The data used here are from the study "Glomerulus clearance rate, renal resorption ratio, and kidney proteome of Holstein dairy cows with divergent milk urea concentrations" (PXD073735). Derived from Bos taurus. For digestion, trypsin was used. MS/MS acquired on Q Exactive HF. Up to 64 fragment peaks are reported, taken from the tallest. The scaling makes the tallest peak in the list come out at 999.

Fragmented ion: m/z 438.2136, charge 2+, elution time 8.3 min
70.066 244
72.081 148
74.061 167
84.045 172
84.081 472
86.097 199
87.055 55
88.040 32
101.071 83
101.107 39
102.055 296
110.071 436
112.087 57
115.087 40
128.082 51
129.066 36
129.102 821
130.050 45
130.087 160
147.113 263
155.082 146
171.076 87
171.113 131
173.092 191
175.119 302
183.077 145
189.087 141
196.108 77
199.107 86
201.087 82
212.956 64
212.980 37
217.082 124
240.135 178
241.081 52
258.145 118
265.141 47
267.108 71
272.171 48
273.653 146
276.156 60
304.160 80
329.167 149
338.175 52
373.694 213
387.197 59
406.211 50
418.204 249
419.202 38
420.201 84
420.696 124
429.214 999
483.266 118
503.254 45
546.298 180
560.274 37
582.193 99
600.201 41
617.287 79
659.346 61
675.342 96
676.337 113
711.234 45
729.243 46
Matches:
* SEVEQQR (prob. 50%)
Neutral mass: 874.413 Da
Peak labels: imm V 72.081 | imm E-H2O 84.045 | imm Q 101.071 | imm E 102.055 | imm R-NH3 112.087 | y1 175.119 | a2 189.087 | b2 217.082 | precursor-H2O(2+) 429.214 | y4 560.274 | y5 659.346